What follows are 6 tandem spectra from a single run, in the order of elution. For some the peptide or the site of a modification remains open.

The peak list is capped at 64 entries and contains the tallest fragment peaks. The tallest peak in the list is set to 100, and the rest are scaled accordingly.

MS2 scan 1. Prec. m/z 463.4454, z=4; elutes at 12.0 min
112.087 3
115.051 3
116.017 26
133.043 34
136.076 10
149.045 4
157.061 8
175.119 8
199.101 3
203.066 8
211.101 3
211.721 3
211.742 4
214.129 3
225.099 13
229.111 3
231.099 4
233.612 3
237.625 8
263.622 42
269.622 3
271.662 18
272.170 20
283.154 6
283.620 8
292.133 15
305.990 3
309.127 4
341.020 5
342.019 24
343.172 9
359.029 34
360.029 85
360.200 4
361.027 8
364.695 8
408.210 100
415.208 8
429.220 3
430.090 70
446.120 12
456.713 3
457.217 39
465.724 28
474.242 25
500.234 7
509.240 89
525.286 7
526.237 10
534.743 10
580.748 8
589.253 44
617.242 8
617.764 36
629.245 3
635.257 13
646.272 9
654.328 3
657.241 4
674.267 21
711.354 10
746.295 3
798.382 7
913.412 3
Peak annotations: 112.087 = Imm-R-17 | 133.043 = Imm-C(cam) | 175.119 = y1 | 203.066 = SD internal | 229.111 = b4^2 | 271.662 = y4^2 | 272.170 = y2 | 309.127 = b5^2 | 343.172 = b3 | 364.695 = y6^2 | 408.210 = y7^2 | 429.220 = a4 | 456.713 = y8-18^2 | 457.217 = b4 | 465.724 = y8^2 | 500.234 = y9-18^2 | 509.240 = y9^2 | 525.286 = y4-17 | 580.748 = y10-17^2 | 589.253 = y10^2 | 617.242 = b5 | 617.764 = y11^2 | 646.272 = a6 | 654.328 = y5-17 | 657.241 = b6-17 | 674.267 = b6 | 711.354 = y6-17 | 746.295 = y13-17^2 | 798.382 = y7-17 | 913.412 = y8-17
Proposed sequence: (ac)-RGSNC(cam)GC(cam)SDSGENRPR (prob. 0.80); something else (prob. 0.20)

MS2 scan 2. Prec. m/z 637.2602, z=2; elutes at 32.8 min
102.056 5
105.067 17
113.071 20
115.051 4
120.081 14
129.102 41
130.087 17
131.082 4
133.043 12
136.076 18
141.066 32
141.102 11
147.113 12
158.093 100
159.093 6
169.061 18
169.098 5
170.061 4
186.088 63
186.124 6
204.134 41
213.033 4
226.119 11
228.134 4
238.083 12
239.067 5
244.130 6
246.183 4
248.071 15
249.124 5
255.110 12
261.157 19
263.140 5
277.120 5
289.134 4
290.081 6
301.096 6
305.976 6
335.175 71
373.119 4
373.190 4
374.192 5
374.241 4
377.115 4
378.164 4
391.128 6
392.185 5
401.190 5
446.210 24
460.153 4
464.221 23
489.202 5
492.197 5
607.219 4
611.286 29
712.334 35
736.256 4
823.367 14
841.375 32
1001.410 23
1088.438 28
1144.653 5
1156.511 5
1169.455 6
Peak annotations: 102.056 = Imm-E | 120.081 = Imm-F | 129.102 = y1-18 | 130.087 = y1-17 | 133.043 = Imm-C(cam) | 147.113 = y1 | 158.093 = a2 | 169.061 = b2-17 | 186.088 = b2 | 248.071 = SC(cam) internal | 249.124 = TF internal | 255.110 = b3-18 | 277.120 = FE internal | 290.081 = C(cam)E internal | 335.175 = y2 | 373.119 = C(cam)ET-18 internal | 377.115 = SC(cam)E internal | 378.164 = ETF internal | 391.128 = C(cam)ET internal | 446.210 = y3-18 | 464.221 = y3 | 492.197 = y7-18^2 | 611.286 = y4 | 712.334 = y5 | 823.367 = y6-18 | 841.375 = y6 | 1001.410 = y7 | 1088.438 = y8
Proposed sequence: NASC(cam)ETFEM(cam)K (prob. 0.65); NASC(cam)ETFEMK(cam) (prob. 0.10); something else (prob. 0.25)

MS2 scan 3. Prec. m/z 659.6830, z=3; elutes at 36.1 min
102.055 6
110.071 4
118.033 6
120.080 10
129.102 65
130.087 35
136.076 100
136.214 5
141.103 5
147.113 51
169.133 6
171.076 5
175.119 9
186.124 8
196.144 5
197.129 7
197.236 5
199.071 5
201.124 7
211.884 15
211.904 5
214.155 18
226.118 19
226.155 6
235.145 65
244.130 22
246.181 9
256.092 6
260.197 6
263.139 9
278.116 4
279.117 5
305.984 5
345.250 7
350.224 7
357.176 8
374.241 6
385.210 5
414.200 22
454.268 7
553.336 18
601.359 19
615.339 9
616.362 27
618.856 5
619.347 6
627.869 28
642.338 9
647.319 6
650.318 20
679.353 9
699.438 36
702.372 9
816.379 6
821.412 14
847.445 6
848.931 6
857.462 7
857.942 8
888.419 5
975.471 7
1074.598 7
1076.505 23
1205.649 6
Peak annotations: 102.055 = Imm-E | 129.102 = y1-18 | 130.087 = y1-17 | 136.076 = Imm-Y | 147.113 = y1 | 201.124 = LS internal | 226.155 = PK internal | 235.145 = a2 | 244.130 = DK internal | 246.181 = y2 | 263.139 = b2 | 345.250 = y3 | 350.224 = y6^2 | 454.268 = PKEV internal | 553.336 = PKEVV internal | 619.347 = b5 | 679.353 = y12^2 | 699.438 = y6 | 821.412 = b7 | 857.462 = y15^2
Proposed sequence: YVDKLSDVNNEPKEVVK as its M+1 isotope (prob. 0.90)
Backbone bonds with an ion: 7 of 16 | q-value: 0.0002 | Source protein: Ethanolamine corrinoid cobalamin adenosyltransferase (eutT, Q187M9) | Protein's organism: Clostridioides difficile

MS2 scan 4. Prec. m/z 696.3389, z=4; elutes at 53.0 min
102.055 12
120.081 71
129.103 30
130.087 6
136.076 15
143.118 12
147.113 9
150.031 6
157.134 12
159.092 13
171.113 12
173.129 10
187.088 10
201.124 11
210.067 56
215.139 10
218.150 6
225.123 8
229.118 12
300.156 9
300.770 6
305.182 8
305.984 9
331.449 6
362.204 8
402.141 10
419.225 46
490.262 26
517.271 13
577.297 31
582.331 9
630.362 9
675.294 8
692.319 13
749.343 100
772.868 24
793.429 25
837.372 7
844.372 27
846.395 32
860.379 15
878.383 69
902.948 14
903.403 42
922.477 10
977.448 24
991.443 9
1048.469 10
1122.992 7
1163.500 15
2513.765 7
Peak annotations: 102.055 = Imm-E | 120.081 = Imm-F | 129.103 = y1-18 | 130.087 = y1-17 | 147.113 = y1 | 157.134 = a2 | 201.124 = y2-17 | 218.150 = y2 | 229.118 = VE internal | 300.156 = b3 | 305.182 = y3 | 362.204 = y4 | 419.225 = y5 | 490.262 = y6 | 577.297 = y7 | 675.294 = y8-17 | 692.319 = y8 | 749.343 = y9 | 772.868 = b14^2 | 846.395 = b15^2 | 860.379 = y10-18 | 878.383 = y10 | 902.948 = b16^2 | 977.448 = y11
Proposed sequence: LADC(cam)AEKDPSKSEIFLVEGDSAGGSAK as its M+1 isotope (prob. 0.98)
Backbone bonds with an ion: 14 of 26 | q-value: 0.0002 | Source protein: DNA gyrase subunit B (gyrB, Q18C89) | Protein's organism: Clostridioides difficile

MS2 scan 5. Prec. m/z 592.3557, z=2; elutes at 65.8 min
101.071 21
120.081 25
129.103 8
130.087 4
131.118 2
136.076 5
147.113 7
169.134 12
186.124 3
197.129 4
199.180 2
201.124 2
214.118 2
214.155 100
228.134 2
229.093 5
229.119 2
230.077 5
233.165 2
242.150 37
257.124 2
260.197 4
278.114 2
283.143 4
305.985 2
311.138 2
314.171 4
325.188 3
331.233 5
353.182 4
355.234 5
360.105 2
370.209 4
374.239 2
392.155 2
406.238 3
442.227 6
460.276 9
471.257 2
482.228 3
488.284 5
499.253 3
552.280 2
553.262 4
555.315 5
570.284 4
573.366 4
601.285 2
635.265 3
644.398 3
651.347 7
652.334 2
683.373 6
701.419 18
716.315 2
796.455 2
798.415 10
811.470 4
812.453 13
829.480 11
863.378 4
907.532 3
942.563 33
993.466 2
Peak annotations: 101.071 = a1 | 129.103 = y1-18 | 130.087 = y1-17 | 147.113 = y1 | 214.155 = a2 | 242.150 = b2 | 257.124 = QGA internal | 260.197 = y2 | 314.171 = AIE internal | 331.233 = y3 | 355.234 = b3 | 370.209 = IQGA internal | 406.238 = y8-18^2 | 460.276 = y4 | 573.366 = y5 | 644.398 = y6 | 701.419 = y7 | 811.470 = y8-18 | 812.453 = y8-17 | 829.480 = y8 | 942.563 = y9
Proposed sequence: (cam)-AIIQGAIEAIK (prob. 0.70); something else (prob. 0.30)

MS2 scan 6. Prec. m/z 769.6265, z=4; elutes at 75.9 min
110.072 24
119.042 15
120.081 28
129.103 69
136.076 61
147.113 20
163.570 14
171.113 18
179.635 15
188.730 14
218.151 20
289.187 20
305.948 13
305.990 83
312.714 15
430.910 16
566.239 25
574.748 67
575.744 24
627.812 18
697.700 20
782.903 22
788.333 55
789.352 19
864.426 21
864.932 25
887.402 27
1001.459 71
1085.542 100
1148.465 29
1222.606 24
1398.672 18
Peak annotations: 110.072 = Imm-H | 129.103 = y1-18 | 136.076 = Imm-Y | 147.113 = y1 | 171.113 = AV internal | 218.151 = y2 | 289.187 = y3 | 566.239 = b10-17^2 | 574.748 = b10^2 | 782.903 = y15^2 | 788.333 = b7 | 864.426 = y16^2 | 864.932 = y16^2 M+1 | 887.402 = b8 | 1001.459 = b9 | 1085.542 = y10 | 1222.606 = y11
Proposed sequence: KDNISDDVNM(ox)VVYTAAVHPDNEELVAAK as its M+2 isotope (prob. 0.90)
Backbone bonds with an ion: 11 of 27 | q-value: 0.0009 | Source protein: UDP-N-acetylmuramate--L-alanine ligase (murC, Q181B7) | Protein's organism: Clostridioides difficile

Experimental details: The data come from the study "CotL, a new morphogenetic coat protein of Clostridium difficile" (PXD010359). The biological material was derived from Clostridioides difficile 630. The study characterises CotL, a spore coat protein of Clostridioides difficile needed for assembly of the spore coat and exosporium. Shotgun proteomics of purified spores was used to identify spore proteins. Only one run, from strain 630 spores, is deposited here. The sample: strain: 630; material: spores; extract: total spore proteins, urea 8 M. Digestion protease: trypsin. These are HCD spectra acquired on Q Exactive HF.